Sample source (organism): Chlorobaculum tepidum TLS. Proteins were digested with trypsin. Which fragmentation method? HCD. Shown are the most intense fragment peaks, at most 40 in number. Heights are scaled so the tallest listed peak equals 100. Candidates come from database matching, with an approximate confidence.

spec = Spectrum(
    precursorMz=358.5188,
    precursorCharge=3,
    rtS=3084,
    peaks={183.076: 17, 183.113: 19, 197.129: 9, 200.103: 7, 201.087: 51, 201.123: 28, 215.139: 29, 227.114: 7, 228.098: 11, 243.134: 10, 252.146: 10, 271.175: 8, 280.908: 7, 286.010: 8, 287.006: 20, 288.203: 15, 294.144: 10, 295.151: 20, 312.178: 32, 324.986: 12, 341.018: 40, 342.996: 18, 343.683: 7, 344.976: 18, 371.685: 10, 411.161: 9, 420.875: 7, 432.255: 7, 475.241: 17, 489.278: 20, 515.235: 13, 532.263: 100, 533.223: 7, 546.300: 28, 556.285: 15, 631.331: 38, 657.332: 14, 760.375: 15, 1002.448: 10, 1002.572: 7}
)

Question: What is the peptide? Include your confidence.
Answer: LEAEVGYHR, very high

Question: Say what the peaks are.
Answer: 215.139 a2 | 243.134 b2 | 295.151 y2-NH3 | 312.178 y2 | 371.685 y6-H2O++ | 475.241 y3 | 515.235 y4-NH3 | 532.263 y4 | 631.331 y5 | 760.375 y6

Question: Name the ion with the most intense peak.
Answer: The ion y4 gives the peak at m/z 532.263; it corresponds to the last 4 residues (GYHR), charge 1+.

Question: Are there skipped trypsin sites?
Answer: None present.